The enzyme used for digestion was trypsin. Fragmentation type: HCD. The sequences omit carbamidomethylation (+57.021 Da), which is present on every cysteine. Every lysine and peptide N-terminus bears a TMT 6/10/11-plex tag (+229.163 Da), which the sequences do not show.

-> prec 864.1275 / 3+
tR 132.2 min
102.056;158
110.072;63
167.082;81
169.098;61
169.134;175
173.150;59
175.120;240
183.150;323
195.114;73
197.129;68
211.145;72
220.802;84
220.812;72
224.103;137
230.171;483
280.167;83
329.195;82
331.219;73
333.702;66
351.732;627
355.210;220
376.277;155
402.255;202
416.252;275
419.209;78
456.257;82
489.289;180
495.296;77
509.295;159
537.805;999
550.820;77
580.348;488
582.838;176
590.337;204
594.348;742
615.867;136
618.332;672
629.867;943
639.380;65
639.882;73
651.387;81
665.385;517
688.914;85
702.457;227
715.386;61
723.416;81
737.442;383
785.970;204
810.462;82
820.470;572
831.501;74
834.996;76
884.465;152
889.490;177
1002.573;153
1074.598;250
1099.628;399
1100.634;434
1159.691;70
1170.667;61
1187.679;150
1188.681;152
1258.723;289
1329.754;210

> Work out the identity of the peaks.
[(175.120, "y1 +R"), (419.209, "y3 +PM(ox)"), (884.465, "y8"), (702.457, "b2 +KD"), (351.732, "b2++"), (831.501, "b3 +E"), (416.252, "b3++"), (509.295, "b4++ +W"), (1074.598, "b5 +G"), (537.805, "b5++"), (1187.679, "b6 +L"), (594.348, "b6++"), (1258.723, "b7 +A"), (629.867, "b7++"), (1329.754, "b8 +A"), (665.385, "b8++"), (355.210, "y3-CH4SO"), (456.257, "y4-CH4SO"), (723.416, "y7-CH4SO"), (820.470, "y8-CH4SO"), (1170.667, "b6-NH3"), (1159.691, "a6"), (169.098, "internal AP"), (183.150, "internal PI-CO"), (211.145, "internal PI"), (102.056, "immonium E"), (230.171, "intact tag"), (1188.681, "b6 isotope")]

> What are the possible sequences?
- KDEWGLAAPIS(ph)PGPLTPM(ox)R (confidence 98%)

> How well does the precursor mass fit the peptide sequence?
Expected m/z 864.1217; deviation +6.7 ppm.